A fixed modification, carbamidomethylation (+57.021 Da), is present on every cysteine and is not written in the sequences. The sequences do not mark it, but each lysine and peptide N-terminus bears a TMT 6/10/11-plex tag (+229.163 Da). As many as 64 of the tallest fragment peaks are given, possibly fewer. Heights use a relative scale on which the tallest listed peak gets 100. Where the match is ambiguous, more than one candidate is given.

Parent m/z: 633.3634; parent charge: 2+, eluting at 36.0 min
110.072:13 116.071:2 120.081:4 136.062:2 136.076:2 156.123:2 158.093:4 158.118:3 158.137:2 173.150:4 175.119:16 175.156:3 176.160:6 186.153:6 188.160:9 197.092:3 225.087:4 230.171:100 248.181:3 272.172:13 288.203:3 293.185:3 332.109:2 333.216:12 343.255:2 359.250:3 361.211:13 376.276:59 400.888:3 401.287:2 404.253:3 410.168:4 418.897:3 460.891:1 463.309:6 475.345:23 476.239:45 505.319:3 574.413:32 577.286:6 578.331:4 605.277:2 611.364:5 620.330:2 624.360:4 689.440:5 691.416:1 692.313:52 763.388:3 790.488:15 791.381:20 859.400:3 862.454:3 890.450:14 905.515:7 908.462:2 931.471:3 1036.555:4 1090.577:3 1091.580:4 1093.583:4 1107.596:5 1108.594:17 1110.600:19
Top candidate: MDTDVVK, 99%
Modifications: only the fixed ones | Formula: C49[13C]8H98N10[15N]2O17S | Monoisotopic mass: 1264.7103 Da | Precursor mass error: +1.6 ppm | Bond coverage: 6 of 6 | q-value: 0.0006 | Protein: Ubiquitin-conjugating enzyme E2 H (Ube2h, P62257) | Measured neutral mass: 1264.712 Da | Order not shown by the fragments: none
What each peak is:
  230.17 tag ion
  332.11 internal-DTD
  333.22 a1
  359.25 y1-NH3
  361.21 b1
  376.28 y1
  475.35 y2
  476.24 b2
  574.41 y3
  577.29 b3
  624.36 precursor-H2O++
  689.44 y4
  692.31 b4
  763.39 a5
  790.49 y5
  791.38 b5
  862.45 a6
  890.45 b6
  905.52 y6

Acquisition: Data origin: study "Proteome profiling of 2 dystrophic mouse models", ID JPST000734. The origin of the sample is Mus musculus. Recorded for this sample: strain: C57BL/6 background; material: tibialis anterior muscle; health: mixed: healthy and Duchenne muscular dystrophy models; multiplexed genotypes: wild type, mdx, mdx52 (3 mice each); fraction: IEF fraction 27. Protease: trypsin. Spectra were recorded on Q Exactive using HCD fragmentation.